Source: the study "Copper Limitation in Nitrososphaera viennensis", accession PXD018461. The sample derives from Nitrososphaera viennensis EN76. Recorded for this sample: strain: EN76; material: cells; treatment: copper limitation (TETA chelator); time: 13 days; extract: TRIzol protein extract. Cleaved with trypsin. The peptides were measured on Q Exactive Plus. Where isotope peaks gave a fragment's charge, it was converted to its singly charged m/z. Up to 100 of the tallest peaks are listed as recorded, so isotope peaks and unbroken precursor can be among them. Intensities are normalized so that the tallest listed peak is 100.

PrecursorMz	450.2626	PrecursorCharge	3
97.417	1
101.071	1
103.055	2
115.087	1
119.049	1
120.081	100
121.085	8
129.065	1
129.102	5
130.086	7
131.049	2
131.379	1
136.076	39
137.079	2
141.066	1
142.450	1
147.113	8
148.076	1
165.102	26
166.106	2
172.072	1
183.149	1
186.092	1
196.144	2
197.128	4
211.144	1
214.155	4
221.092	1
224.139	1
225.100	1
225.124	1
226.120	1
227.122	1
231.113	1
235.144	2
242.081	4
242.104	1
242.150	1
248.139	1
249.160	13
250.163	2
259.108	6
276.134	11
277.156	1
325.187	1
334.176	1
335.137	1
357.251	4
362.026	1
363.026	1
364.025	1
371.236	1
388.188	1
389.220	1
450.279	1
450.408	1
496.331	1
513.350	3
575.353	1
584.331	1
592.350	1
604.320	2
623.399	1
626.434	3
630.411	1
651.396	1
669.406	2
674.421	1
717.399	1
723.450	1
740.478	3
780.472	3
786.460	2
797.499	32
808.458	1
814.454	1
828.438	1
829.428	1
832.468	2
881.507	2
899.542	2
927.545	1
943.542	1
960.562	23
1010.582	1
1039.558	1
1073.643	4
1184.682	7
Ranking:
1) FQLYGNLRPIK: confident
Modifications: none
Formula: C64H101N17O15
Calculated monoisotopic mass: 1347.7663 Da
Precursor error: -0.2 ppm
Explained intensity: 79%
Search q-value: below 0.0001
Taxon: Nitrososphaera viennensis
Neutral mass: 1347.766 Da
Fragment annotation: 101.071 Imm-Q, 120.081 Imm-F, 121.085 Imm-F iso1, 129.102 y1-H2O, 130.086 y1-NH3, 136.076 Imm-Y, 137.079 Imm-Y iso1, 147.113 y1, 172.072 int GN, 183.149 int PI-CO, 211.144 int PI, 214.155 int QL-CO, 221.092 int YG, 242.150 int QL, 248.139 a2, 249.160 int LY-CO, 250.163 int LY-CO iso1, 259.108 b2-NH3, 276.134 b2, 277.156 int LY, 334.176 int LYG, 335.137 int YGN, 357.251 y3, 389.220 b3, 513.350 y4, 626.434 y5, 723.450 y6-NH3, 740.478 y6, 780.472 y7-NH3, 797.499 y7, 943.542 y8-NH3, 960.562 y8, 1073.643 y9, 1184.682 y10-NH3